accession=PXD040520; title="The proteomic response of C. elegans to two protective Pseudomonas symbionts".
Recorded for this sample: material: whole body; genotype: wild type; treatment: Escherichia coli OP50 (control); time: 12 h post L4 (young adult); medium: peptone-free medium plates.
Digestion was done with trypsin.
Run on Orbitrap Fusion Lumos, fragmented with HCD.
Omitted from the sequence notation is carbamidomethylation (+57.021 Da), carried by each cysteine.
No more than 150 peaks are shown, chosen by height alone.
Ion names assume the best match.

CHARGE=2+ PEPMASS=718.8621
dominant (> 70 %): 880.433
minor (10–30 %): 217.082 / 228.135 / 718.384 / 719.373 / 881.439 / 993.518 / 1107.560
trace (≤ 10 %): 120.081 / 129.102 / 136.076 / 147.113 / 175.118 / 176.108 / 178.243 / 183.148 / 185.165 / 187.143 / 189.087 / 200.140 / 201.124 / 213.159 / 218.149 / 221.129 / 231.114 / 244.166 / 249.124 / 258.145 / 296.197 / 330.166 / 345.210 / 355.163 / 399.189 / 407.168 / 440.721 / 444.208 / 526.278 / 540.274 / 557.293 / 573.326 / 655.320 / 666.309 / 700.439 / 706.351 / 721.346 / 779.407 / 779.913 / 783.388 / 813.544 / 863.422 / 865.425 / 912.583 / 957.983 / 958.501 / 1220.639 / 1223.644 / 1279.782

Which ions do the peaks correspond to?
y1 +R 175.12, y4 +FFG 526.28, y5 +E 655.32, y6 +Q 783.39, y7 +P 880.43, y7++ 440.72, y8 +L 993.52, y9 +N 1107.56, y10 +L 1220.64, b2 +SE 217.08, b3 +L 330.17, b4 +N 444.21, b5 +L 557.29, a2 189.09, internal LN-CO 200.14, internal LN 228.14, internal PQE 355.16, Imm-F 120.08, y7 isotope 881.44

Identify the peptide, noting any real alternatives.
{"SELNLPQEFFGR": 0.99}